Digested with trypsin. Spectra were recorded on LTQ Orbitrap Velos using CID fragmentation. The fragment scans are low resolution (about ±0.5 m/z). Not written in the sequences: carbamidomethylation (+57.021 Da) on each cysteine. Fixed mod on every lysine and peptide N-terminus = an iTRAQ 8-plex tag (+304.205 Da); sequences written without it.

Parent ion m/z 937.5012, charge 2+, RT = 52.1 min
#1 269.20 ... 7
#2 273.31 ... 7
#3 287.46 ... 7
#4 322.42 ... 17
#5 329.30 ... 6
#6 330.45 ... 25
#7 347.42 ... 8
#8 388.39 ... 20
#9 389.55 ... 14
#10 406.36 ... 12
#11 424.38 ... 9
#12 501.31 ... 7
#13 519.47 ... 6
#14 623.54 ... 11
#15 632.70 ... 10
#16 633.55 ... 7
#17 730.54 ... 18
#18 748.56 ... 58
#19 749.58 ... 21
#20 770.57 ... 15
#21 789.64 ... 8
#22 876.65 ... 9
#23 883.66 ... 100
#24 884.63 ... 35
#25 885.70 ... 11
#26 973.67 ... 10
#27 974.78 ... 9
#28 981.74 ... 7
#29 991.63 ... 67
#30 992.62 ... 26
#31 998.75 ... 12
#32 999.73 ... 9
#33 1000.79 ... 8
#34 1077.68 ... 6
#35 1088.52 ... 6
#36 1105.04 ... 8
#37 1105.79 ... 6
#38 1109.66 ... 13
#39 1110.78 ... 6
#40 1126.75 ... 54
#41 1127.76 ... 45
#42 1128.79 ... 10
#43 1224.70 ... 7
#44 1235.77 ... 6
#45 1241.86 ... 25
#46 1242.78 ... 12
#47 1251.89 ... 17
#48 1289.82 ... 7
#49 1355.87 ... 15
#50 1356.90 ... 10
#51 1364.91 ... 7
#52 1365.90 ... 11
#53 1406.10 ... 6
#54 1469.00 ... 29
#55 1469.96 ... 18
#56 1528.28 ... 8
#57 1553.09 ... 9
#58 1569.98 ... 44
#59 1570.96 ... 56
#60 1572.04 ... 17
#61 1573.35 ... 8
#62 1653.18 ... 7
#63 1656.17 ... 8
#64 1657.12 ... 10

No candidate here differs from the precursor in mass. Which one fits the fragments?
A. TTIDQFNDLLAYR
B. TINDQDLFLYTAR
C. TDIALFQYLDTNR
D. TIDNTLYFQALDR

Choice B (TINDQDLFLYTAR). b and y ions matched to peaks: 2 for A, 19 for B, 2 for C and 7 for D.

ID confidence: 0.99
Peak labels:
883.66,y7
991.63,b6
748.56,b4
1126.75,y9
1127.76,y9 isotope
884.63,y7 isotope
1469.00,y12
992.62,b6 isotope
1241.86,y10
749.58,b4 isotope
1469.96,y12 isotope
730.54,b4-H2O
1251.89,b8
1355.87,y11
770.57,y6
1109.66,y9-NH3
1242.78,y10 isotope
406.36,b1
998.75,y8
623.54,y5
1356.90,y11 isotope
973.67,b6-H2O
876.65,b5
999.73,y8 isotope
347.42,y3
1364.91,b9
1224.70,y10-NH3
981.74,y8-NH3
633.55,b3
1110.78,y9-NH3 isotope
329.30,y3-H2O
519.47,b2